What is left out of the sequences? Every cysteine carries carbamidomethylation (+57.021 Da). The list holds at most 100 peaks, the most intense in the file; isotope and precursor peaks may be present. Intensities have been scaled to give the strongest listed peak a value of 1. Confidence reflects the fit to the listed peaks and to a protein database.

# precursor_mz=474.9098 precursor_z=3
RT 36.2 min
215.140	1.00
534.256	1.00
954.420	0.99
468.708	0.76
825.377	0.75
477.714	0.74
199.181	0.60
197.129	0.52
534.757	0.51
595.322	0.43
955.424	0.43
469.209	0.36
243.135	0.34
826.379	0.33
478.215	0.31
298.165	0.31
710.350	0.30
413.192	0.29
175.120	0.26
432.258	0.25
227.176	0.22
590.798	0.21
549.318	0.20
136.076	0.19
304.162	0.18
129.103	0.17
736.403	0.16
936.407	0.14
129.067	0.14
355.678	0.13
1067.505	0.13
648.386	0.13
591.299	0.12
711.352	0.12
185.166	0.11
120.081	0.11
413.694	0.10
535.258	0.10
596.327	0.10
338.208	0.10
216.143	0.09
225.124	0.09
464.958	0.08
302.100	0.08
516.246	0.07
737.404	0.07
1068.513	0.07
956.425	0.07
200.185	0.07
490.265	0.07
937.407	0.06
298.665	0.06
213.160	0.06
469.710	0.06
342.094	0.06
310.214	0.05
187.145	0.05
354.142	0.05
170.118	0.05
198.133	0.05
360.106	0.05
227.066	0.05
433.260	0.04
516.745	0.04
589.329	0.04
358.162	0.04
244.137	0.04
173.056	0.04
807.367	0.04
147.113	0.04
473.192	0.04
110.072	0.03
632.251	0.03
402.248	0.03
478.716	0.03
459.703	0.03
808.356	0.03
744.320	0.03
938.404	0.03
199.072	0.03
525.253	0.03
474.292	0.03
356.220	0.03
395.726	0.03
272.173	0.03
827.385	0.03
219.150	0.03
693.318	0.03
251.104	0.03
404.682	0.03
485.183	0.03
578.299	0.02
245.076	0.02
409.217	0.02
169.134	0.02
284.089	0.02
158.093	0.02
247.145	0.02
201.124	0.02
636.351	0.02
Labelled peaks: y1 +R (175.120), y2 +E (304.162), y3 +K (432.258), y4 +Y (595.322), y4^2 (298.165), y5 +D (710.350), y5^2 (355.678), y6 +D (825.377), y6^2 (413.192), y7 +E (954.420), y7^2 (477.714), y8 +I (1067.505), y8^2 (534.256), y9^2 +I (590.798), b2 +EI (243.135), b3 +I (356.220), y1-17 (158.093), y4-17 (578.299), y5-17 (693.318), y6-18 (807.367), y6-17 (808.356), y6-17^2 (404.682), y7-18 (936.407), y7-18^2 (468.708), y8-18^2 (525.253), b2-18 (225.124), b3-18 (338.208), a2 (215.140), internal II-28 (199.181), internal ED-18 (227.066), internal II (227.176), internal ED (245.076), internal EDD-18 (342.094), internal IED (358.162), internal EDD (360.106), internal IEDD (473.192), imm(Y) (136.076), internal II-28 M+1 (200.185), a2 M+1 (216.143), b2 M+1 (244.137), y4^2 M+1 (298.665), y6^2 M+1 (413.694), y3 M+1 (433.260), y7-18^2 M+1 (469.209), y7-18^2 M+2 (469.710), y7^2 M+1 (478.215), y7^2 M+2 (478.716), y8^2 M+1 (534.757), y8^2 M+2 (535.258), y9^2 M+1 (591.299), y4 M+1 (596.327), y5 M+1 (711.352), y6 M+1 (826.379), y6 M+2 (827.385), y7-18 M+1 (937.407), y7-18 M+2 (938.404), y7 M+1 (955.424), y7 M+2 (956.425), y8 M+1 (1068.513)
First choice: EIIIEDDYKER
Reliability: 0.99
Mods: none | Formula: C62H99N15O23 | Monoisotopic mass: 1421.7038 Da | Precursor error: +2.6 ppm | Explained intensity: 82% | Cleavages seen: 9 of 10 | Protein: Protein inturned (INTU, Q9ULD6) | Residues: 94-104 | Protein's organism: Homo sapiens | Observed mass: 1421.708 Da

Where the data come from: The sample analysed here came from Homo sapiens. Fragmentation: HCD.